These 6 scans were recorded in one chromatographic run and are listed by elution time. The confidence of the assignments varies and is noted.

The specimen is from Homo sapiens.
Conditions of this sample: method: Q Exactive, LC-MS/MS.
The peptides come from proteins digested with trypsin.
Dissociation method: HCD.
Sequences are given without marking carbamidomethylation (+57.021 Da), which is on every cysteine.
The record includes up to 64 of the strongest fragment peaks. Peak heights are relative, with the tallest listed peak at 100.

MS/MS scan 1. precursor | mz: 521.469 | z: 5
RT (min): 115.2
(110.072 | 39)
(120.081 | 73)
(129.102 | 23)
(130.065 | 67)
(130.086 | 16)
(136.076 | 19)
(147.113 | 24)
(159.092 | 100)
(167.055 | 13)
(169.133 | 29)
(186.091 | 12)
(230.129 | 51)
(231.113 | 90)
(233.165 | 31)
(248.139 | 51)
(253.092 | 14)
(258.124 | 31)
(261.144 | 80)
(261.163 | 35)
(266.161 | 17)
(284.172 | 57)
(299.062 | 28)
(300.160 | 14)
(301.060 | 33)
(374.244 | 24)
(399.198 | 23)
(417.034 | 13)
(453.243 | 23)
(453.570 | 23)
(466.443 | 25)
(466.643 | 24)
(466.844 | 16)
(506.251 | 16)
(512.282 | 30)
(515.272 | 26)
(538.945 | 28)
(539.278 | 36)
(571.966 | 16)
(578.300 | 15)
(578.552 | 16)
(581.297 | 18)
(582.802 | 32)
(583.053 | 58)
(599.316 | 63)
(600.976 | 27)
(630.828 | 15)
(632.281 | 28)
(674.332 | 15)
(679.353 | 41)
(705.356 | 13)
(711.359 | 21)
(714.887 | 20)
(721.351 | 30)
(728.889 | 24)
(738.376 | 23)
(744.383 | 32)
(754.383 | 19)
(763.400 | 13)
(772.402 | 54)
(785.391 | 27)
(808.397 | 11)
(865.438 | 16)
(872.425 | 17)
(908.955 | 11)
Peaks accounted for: 147.113 [y1] | 284.172 [y2] | 399.198 [y3] | 512.282 [y4] | 599.316 [y5] | 300.160 [y5 2+] | 785.391 [y6] | 872.425 [y7] | 738.376 [y12 2+] | 711.359 [y18 3+] | 744.383 [y19 3+] | 466.443 [y20 5+] | 129.102 [y1-H2O] | 130.086 [y1-NH3] | 266.161 [y2-H2O] | 258.124 [b2-H2O] | 506.251 [b9-H2O 2+] | 808.397 [b14-NH3 2+] | 248.139 [a2] | 110.072 [Imm-H] | 120.081 [Imm-F] | 136.076 [Imm-Y] | 159.092 [Imm-W] | 466.643 [y20 5+ isotope] | 466.844 [y20 5+ 2nd isotope]
Shortlist:
  QFPVTRGQDVGRYQVSWSLDHK (confidence 90%)
Backbone bonds with an ion: 11 of 21; Organism: Homo sapiens; Order taken from the database: Q1-F2, T5-V10, G11-V15

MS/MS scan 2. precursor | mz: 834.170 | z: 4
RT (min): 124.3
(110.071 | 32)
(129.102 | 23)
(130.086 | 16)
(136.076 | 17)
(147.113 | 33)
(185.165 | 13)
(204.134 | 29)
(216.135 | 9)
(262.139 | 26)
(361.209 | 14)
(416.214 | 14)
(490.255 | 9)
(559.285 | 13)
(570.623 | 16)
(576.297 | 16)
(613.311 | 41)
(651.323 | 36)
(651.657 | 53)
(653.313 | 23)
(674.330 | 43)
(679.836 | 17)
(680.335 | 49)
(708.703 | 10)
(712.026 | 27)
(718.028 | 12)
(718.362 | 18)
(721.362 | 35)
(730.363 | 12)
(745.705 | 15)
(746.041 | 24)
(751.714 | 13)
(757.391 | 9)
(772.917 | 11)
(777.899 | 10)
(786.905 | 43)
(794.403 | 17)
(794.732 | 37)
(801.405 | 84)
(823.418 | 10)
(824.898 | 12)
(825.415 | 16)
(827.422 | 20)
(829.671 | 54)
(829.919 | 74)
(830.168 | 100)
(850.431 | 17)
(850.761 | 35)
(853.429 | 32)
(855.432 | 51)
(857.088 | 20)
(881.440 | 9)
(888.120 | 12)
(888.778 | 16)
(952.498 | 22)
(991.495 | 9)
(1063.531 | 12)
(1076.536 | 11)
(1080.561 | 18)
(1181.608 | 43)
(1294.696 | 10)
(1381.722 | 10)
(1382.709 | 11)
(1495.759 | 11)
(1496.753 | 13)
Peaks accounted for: 147.113 [y1] | 262.139 [y2] | 361.209 [y3] | 490.255 [y4] | 653.313 [y5] | 853.429 [y7] | 952.498 [y8] | 1080.561 [y9] | 1181.608 [y10] | 1294.696 [y11] | 1381.722 [y12] | 1496.753 [y13] | 881.440 [y15 2+] | 559.285 [b5] | 679.836 [b12 2+] | 730.363 [b13 2+] | 786.905 [b14 2+] | 855.432 [b15 2+] | 570.623 [b15 3+] | 613.311 [b16 3+] | 651.657 [b17 3+] | 718.362 [b19 3+] | 794.732 [b21 3+] | 129.102 [y1-H2O] | 130.086 [y1-NH3] | 1063.531 [y9-NH3] | 721.362 [b13-H2O 2+] | 777.899 [b14-H2O 2+] | 829.671 [precursor-H2O 4+] | 829.919 [precursor-NH3 4+] | 416.214 [int. TQVS] | 110.071 [Imm-H] | 136.076 [Imm-Y] | 830.168 [precursor-NH3 4+ isotope]
Shortlist:
  RATTEDRNTALETLHQN[+0.9840]SITQVSIYEVDK (confidence 80%)
  RATTEDRNTALETLHQ[+0.9840]NSITQVSIYEVDK (confidence 15%)
Organism: Homo sapiens

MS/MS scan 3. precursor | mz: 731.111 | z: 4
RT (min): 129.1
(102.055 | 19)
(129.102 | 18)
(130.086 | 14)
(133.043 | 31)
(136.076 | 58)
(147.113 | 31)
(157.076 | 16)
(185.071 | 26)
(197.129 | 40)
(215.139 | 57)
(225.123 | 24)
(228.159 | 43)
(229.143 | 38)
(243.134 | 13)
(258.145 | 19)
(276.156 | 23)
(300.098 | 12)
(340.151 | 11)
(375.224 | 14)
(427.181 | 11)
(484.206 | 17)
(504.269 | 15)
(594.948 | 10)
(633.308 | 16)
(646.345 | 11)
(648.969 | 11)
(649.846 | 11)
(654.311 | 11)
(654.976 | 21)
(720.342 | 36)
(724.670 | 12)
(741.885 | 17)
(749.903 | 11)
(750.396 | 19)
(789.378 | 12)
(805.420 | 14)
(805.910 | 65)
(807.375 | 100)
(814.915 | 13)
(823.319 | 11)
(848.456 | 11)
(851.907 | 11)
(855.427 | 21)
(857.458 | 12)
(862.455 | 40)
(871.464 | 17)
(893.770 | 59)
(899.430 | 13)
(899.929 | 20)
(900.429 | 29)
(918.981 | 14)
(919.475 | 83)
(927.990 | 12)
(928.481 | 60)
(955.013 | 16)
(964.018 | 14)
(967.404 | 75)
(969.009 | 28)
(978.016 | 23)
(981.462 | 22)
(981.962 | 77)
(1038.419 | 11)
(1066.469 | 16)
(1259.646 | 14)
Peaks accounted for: 147.113 [y1] | 276.156 [y2] | 375.224 [y3] | 504.269 [y4] | 633.308 [y5] | 720.342 [y6] | 807.375 [y7] | 967.404 [y8] | 484.206 [y8 2+] | 1066.469 [y9] | 855.427 [y22 3+] | 893.770 [y23 3+] | 243.134 [b2] | 750.396 [b13 2+] | 814.915 [b14 2+] | 871.464 [b15 2+] | 928.481 [b16 2+] | 978.016 [b17 2+] | 129.102 [y1-H2O] | 130.086 [y1-NH3] | 258.145 [y2-H2O] | 225.123 [b2-H2O] | 340.151 [b3-H2O] | 427.181 [b4-H2O] | 654.311 [b6-H2O] | 741.885 [b13-NH3 2+] | 805.910 [b14-H2O 2+] | 862.455 [b15-H2O 2+] | 919.475 [b16-H2O 2+] | 969.009 [b17-H2O 2+] | 102.055 [a1] | 215.139 [a2] | 133.043 [Imm-C(cam)]
Shortlist:
  ELDSLNSDRLRTVQ[+0.9840]LNVCSSEEVEK (confidence 95%)
Backbone bonds with an ion: 14 of 24; Organism: Homo sapiens; Order taken from the database: E1-L2, S4-V13

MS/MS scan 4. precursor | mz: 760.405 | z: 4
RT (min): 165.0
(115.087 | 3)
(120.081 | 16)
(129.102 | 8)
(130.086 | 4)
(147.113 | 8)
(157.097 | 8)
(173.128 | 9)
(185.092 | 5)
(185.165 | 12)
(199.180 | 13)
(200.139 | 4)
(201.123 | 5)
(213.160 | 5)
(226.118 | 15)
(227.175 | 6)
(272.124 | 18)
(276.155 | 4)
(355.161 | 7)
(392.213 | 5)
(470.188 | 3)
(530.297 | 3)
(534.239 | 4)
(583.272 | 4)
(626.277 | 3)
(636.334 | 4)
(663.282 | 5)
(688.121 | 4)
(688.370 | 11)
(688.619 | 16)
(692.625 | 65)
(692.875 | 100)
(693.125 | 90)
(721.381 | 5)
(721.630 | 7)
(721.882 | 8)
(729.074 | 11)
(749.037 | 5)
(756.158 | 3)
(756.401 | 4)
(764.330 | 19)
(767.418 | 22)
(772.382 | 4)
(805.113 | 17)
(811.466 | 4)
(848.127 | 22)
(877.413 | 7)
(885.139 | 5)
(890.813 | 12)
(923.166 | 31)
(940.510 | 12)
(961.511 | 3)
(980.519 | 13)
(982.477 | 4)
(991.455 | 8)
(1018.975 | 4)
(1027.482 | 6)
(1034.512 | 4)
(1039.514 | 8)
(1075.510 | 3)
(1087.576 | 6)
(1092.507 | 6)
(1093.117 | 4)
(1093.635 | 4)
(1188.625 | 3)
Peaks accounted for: 147.113 [y1] | 392.213 [y4] | 1093.117 [y20 2+] | 729.074 [y20 3+] | 767.418 [y21 3+] | 805.113 [y22 3+] | 848.127 [y23 3+] | 890.813 [y24 3+] | 923.166 [y25 3+] | 692.625 [y25 4+] | 961.511 [y26 3+] | 721.381 [y26 4+] | 980.519 [y27 3+] | 157.097 [b2] | 272.124 [b3] | 626.277 [b6] | 130.086 [y1-NH3] | 129.102 [a2] | 355.161 [int. PQE] | 470.188 [int. DPQE] | 583.272 [int. PQELN[+0.9840]] | 692.875 [y25 4+ isotope] | 693.125 [y25 4+ 2nd isotope] | 721.630 [y26 4+ isotope] | 721.882 [y26 4+ 2nd isotope]
Shortlist:
  VGDPQELN[+0.9840]GITRALCATRQEPLLIGSTK (confidence 85%)
Backbone bonds with an ion: 10 of 27; Organism: Homo sapiens; Order taken from the database: G9-I24, G25-T27
Another precursor seems to contribute: LLEDRIAEFTTNLTEEEEK/3 at m/z 760.71, with 227.175 [b2] | 276.155 [y2] | 534.239 [y4] | 663.282 [y5] | 764.330 [y6] | 811.466 [b7] | 877.413 [y7] | 940.510 [b8] | 991.455 [y8] | 1087.576 [b9] | 1092.507 [y9] | 1188.625 [b10]

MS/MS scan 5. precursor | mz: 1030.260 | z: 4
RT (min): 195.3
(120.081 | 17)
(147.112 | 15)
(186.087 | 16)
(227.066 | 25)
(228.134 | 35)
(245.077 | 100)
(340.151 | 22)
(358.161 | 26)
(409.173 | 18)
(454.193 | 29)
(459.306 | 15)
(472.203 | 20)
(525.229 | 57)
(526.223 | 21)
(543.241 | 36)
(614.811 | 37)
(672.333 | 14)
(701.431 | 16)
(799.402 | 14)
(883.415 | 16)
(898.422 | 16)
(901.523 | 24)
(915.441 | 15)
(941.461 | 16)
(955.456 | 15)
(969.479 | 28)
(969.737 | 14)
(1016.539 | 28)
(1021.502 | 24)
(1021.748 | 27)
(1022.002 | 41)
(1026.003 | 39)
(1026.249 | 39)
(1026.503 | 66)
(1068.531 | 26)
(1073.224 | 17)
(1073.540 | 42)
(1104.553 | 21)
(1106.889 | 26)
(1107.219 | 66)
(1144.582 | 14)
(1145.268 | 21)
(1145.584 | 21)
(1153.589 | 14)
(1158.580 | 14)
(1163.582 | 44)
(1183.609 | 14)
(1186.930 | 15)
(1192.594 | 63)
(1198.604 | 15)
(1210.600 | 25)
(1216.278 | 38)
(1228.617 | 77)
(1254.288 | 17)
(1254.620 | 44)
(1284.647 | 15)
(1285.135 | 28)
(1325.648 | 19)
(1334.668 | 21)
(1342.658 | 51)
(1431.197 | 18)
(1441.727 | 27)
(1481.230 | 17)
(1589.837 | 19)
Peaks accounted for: 147.112 [y1] | 459.306 [y4] | 701.431 [y6] | 1016.539 [y9] | 1228.617 [y11] | 614.811 [y11 2+] | 1342.658 [y12] | 1441.727 [y13] | 1198.604 [y21 2+] | 799.402 [y21 3+] | 1431.197 [y26 2+] | 1106.889 [y31 3+] | 1144.582 [y32 3+] | 1163.582 [y33 3+] | 1192.594 [y34 3+] | 1216.278 [y35 3+] | 1254.288 [y36 3+] | 245.077 [b2] | 358.161 [b3] | 472.203 [b4] | 543.241 [b5] | 1210.600 [y11-H2O] | 1325.648 [y12-NH3] | 1104.553 [y19-NH3 2+] | 227.066 [b2-H2O] | 340.151 [b3-H2O] | 454.193 [b4-H2O] | 525.229 [b5-H2O] | 883.415 [b9-H2O] | 1026.003 [precursor-NH3 4+] | 186.087 [int. NA] | 228.134 [int. LN] | 120.081 [Imm-F] | 1026.249 [precursor-NH3 4+ isotope] | 1026.503 [precursor-NH3 4+ 2nd isotope] | 1107.219 [y31 3+ isotope] | 1254.620 [y36 3+ isotope]
Shortlist:
  EDLNASGLTGSIVGHVGDGNFHCILLVNPDDAEELGRVK (confidence 99%)
Backbone bonds with an ion: 16 of 38; Organism: Homo sapiens; Order taken from the database: E1-D2, T9-V13, G14-D18, G19-L26, P29-D30, D31-E33, E34-L35, G36-V38

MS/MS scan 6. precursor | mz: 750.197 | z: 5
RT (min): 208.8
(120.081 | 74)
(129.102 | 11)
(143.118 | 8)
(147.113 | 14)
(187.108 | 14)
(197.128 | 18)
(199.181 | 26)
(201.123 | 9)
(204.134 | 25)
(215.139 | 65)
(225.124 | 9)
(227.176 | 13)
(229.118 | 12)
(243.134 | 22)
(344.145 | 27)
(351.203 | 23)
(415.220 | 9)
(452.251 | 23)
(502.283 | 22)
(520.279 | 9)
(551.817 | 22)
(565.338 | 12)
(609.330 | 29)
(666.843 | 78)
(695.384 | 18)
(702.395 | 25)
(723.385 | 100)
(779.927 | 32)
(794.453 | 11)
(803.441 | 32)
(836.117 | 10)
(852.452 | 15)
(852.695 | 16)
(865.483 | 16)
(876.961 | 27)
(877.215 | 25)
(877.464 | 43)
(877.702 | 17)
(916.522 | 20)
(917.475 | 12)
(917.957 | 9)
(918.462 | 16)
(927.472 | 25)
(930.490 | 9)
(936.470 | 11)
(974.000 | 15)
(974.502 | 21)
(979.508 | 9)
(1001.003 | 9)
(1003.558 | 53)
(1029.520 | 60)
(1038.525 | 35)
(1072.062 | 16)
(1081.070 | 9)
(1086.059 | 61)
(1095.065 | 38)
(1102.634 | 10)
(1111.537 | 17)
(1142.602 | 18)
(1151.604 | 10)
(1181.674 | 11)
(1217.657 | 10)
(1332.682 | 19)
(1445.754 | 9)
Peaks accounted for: 147.113 [y1] | 204.134 [y2] | 351.203 [y3] | 452.251 [y4] | 565.338 [y5] | 702.395 [y6] | 803.441 [y7] | 916.522 [y8] | 1003.558 [y9] | 502.283 [y9 2+] | 1102.634 [y10] | 551.817 [y10 2+] | 1217.657 [y11] | 609.330 [y11 2+] | 1332.682 [y12] | 666.843 [y12 2+] | 1445.754 [y13] | 723.385 [y13 2+] | 779.927 [y14 2+] | 243.134 [b2] | 936.470 [b17 2+] | 1038.525 [b19 2+] | 1095.065 [b20 2+] | 1151.604 [b21 2+] | 129.102 [y1-H2O] | 187.108 [y2-NH3] | 225.124 [b2-H2O] | 695.384 [b6-H2O] | 794.453 [b7-H2O] | 1111.537 [b10-H2O] | 927.472 [b17-H2O 2+] | 1001.003 [b18-H2O 2+] | 1029.520 [b19-H2O 2+] | 1086.059 [b20-H2O 2+] | 1142.602 [b21-H2O 2+] | 215.139 [a2] | 199.181 [int. LI-CO] | 201.123 [int. SL] | 227.176 [int. LI] | 229.118 [int. DL] | 344.145 [int. DDL] | 415.220 [int. DVSL] | 120.081 [Imm-F]
Shortlist:
  ELVSRQVSDDLTERAATFGLILDDVSLTHLTFGK (confidence 99%)
Backbone bonds with an ion: 17 of 33; Organism: Homo sapiens; Order taken from the database: E1-L2, V3-T17, F18-G19